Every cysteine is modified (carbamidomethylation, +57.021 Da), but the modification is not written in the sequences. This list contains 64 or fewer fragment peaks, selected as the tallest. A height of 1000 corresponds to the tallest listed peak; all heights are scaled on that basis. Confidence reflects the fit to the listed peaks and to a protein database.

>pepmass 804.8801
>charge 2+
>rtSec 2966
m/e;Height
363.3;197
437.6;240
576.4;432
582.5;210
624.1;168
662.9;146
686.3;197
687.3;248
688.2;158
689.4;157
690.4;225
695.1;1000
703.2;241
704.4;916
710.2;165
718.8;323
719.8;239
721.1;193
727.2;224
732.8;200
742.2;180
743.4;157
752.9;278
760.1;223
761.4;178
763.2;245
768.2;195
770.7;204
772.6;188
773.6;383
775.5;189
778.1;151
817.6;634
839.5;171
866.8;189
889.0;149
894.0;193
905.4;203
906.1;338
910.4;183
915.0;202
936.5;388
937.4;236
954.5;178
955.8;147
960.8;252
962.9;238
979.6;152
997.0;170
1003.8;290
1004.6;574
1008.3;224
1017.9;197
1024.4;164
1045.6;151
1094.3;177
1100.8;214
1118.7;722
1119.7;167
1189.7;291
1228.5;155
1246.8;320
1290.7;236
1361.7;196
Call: SGSSTAS(fo)WIQNVDTK
Confidence in the match: 90%
Formula: C67H105N19O27; Explained intensity: 29%; Backbone bonds with an ion: 10 of 14; Protein's organism: Homo sapiens; Neutral mass: 1607.746 Da; Stretches of unproven order: S1-S3, N11-V12, T14-K15
Peak identities:
- y3+, 363.3
- y5+, 576.4
- y12++, 689.4
- y6+, 704.4
- y7+, 817.6
- b9+, 905.4
- y8+, 1003.8
- y9+, 1118.7
- y9+ 13C, 1119.7
- y10+, 1189.7
- b12+, 1246.8
- y11+, 1290.7
- b13+, 1361.7

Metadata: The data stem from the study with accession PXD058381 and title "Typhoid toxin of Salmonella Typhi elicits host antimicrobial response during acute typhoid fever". The sample material stems from Homo sapiens. The protein sample was treated with trypsin for digestion. Fragment spectra were generated by CID and measured on LTQ Orbitrap Elite. Fragments were measured at unit resolution, so match them within 0.5 m/z.